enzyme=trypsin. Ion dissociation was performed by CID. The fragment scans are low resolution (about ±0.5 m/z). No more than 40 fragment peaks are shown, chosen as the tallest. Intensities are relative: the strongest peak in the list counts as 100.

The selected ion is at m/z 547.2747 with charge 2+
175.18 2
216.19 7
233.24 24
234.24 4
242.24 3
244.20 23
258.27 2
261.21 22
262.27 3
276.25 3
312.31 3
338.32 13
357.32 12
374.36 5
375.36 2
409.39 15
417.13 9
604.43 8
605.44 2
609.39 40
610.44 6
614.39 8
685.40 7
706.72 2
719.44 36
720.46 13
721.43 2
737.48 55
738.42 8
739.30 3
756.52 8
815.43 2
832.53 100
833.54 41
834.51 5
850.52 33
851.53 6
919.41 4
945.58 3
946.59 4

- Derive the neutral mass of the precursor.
  In daltons, 1092.535, from (m/z − 1.00728) × 2.

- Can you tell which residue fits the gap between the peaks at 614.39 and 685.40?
  The spacing comes out at 71.01. That corresponds to alanine (A), residue mass 71.04.

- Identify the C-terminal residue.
  Arginine (R)

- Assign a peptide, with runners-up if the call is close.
  GWLQEAAYR, 99%

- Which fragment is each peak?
  * 175.18 = y1
* 338.32 = y2
* 409.39 = y3
* 609.39 = y5
* 737.48 = y6
* 850.52 = y7
* 244.20 = b2
* 357.32 = b3
* 614.39 = b5
* 685.40 = b6
* 756.52 = b7
* 919.41 = b8
* 216.19 = a2
* 610.44 = y5 isotope
* 851.53 = y7 isotope

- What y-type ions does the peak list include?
  y1, y2, y3, y5, y6 and y7.

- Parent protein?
  Urocanate hydratase (hutU, Q6MJM2, Bdellovibrio bacteriovorus), residues 21 to 29.

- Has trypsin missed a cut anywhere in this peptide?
  Zero.